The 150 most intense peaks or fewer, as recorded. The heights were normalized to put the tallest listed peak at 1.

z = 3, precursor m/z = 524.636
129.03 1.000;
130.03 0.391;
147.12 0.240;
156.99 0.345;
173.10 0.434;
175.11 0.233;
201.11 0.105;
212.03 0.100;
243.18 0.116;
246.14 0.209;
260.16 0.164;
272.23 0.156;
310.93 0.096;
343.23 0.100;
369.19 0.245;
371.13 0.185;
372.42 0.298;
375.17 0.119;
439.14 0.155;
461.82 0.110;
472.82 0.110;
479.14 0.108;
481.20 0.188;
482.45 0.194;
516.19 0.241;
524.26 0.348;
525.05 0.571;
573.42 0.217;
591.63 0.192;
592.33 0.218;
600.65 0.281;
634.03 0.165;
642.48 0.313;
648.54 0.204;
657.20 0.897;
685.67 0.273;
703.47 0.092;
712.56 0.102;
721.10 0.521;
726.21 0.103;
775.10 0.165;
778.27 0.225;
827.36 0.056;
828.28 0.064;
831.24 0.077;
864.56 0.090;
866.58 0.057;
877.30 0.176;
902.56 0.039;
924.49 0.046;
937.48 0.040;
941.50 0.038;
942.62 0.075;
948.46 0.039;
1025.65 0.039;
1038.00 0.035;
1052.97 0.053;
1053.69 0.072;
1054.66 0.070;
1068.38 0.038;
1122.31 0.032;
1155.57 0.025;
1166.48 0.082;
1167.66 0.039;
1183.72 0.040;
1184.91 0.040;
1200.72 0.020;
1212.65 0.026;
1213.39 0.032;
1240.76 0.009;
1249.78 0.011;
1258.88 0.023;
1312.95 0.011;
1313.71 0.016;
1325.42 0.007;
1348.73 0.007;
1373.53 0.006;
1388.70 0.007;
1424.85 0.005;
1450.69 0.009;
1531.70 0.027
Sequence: MKELQAVRENLIK
Estimated probability: 0.99
Could also be: none found
Modifications: none
Formula: C68H122N20O20S
Matched intensity: 34%
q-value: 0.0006
Protein's organism: Mus musculus
Precursor neutral mass: 1570.886 Da
Residues the ladder does not order: K2-E3, L4-Q5, A6-R8, E9-N10
Assigned peaks: y1-H2O at 129.03, y1 at 147.12, y2-NH3 or b2-NH3 at 243.18, y2 or b2 at 260.16, b3-H2O at 371.13, b8++ at 479.14, y12+++ at 481.20, y10++ at 592.33, b10++ at 600.65, y11++ or b11++ at 657.20, y12++ at 721.10, y8-H2O at 924.49, y8 at 942.62, y9-NH3 at 1053.69, y10 at 1183.72

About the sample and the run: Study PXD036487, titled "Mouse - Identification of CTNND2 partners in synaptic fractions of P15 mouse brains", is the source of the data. Sample: Mus musculus. The study seeks binding partners of the synaptic protein CTNND2 (delta-catenin) in developing synapses. Synaptic membrane fractions from postnatal day 15 mouse brains were immunoprecipitated with an anti-CTNND2 antibody or control rabbit IgG, and the bound proteins were identified by LC-MS/MS. Enzyme: trypsin. The fragmentation method was HCD, and the measurements were made on Orbitrap Fusion. Fragments were measured at unit resolution, so match them within 0.5 m/z.